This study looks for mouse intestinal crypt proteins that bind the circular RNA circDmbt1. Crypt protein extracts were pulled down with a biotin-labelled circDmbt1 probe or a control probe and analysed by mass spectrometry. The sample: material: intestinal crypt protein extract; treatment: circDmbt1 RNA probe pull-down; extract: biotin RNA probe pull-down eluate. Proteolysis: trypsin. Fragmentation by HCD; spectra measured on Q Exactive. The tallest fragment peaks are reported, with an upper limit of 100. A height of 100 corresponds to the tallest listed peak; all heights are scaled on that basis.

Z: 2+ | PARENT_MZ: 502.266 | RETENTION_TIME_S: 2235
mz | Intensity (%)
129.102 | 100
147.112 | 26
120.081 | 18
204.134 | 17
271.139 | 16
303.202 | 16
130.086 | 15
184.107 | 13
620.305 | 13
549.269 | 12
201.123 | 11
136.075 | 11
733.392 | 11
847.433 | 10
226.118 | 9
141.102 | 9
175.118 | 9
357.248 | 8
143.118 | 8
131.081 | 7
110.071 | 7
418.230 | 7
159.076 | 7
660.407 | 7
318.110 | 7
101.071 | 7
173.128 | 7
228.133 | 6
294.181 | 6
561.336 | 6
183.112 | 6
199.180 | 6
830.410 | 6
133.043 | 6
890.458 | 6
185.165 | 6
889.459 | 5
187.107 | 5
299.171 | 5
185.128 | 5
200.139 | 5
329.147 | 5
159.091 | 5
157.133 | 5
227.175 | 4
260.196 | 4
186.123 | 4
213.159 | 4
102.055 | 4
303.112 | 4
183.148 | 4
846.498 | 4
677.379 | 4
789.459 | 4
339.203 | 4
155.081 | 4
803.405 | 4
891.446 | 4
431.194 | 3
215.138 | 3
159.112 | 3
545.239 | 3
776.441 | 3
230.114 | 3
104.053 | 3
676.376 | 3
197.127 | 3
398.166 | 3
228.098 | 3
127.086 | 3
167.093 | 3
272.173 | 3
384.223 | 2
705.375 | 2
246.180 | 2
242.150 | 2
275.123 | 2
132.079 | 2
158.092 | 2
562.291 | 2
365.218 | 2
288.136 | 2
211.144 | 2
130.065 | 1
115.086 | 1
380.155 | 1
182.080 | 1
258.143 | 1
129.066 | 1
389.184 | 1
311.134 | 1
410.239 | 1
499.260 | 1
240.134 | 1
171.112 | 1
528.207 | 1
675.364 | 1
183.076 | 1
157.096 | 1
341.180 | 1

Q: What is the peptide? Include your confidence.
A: [Carbamidomethyl]-VNLAMDVGK (confidence 0.90)

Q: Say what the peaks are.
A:
104.05 → immonium M
129.10 → a1
130.09 → y1-NH3
147.11 → y1
157.10 → b1
157.13 → int. LA-CO
185.13 → int. LA
186.12 → y2-H2O
187.11 → y2-NH3
200.14 → int. NL-CO
204.13 → y2
228.13 → int. NL
271.14 → b2
299.17 → int. NLA
303.20 → y3
318.11 → int. AMD
384.22 → b3
418.23 → y4
431.19 → int. LAMD
549.27 → y5
620.31 → y6
733.39 → y7
830.41 → y8-NH3
847.43 → y8

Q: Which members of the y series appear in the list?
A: y1, y2, y3, y4, y5, y6, y7 and y8.